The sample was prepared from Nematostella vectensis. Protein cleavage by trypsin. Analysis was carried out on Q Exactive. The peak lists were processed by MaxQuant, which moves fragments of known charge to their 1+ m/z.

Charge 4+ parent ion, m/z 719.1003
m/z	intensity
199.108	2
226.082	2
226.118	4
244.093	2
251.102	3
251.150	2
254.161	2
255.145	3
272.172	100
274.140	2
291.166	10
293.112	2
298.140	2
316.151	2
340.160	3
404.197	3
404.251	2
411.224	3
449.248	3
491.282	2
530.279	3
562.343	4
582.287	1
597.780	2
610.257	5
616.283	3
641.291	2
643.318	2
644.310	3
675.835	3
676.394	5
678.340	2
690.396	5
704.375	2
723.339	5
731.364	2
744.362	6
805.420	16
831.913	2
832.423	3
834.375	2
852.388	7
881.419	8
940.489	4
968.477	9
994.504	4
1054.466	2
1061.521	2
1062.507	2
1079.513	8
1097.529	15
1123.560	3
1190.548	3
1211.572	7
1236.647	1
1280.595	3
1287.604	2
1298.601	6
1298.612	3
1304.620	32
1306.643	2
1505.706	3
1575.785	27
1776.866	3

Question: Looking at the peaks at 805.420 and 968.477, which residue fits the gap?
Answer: gap=163.057; residue=tyrosine (Y); residue mass=163.063

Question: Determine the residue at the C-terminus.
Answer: Arginine, symbol R.

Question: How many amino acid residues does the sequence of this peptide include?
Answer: Its length is 24 residues.

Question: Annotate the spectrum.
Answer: 272.172 y2, 1575.785 y13, 805.420 b7, 1097.529 b9, 968.477 b8, 881.419 y7, 1079.513 b9-H2O, 1211.572 b10, 1298.601 b11, 744.362 y6, 690.396 b6, 940.489 a8, 562.343 b5, 994.504 y8, 226.118 int. PQ, 340.160 int. PQN, 1123.560 y9, 1280.595 b11-H2O, 1776.866 y15, 449.248 b4, 255.145 y2-NH3, 1505.706 b13-H2O, 675.835 y11++, 254.161 y2-H2O, 251.150 int. IH, 731.364 y12-NH3++, 244.093 int. QD, 831.913 y14++, 704.375 int. PIHLQD, 641.291 b11-NH3++, 643.318 y5, 597.780 b10-NH3++, 199.108 b2, 293.112 int. YE, 1236.647 y10, 582.287 int. PQNIE

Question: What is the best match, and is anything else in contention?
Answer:
- TPIHLQDYENSPQNIELHTQQDPR (99%)

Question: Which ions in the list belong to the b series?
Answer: b2, b4, b5, b6, b7, b8, b9, b10 and b11.

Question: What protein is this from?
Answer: Uncharacterized protein (NEMVEDRAFT_v1g243349, A7S7A9), residues 42 to 65.

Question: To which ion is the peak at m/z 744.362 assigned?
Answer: The ion y6 gives the peak at m/z 744.362; it corresponds to the last 6 residues (TQQDPR), charge 1+.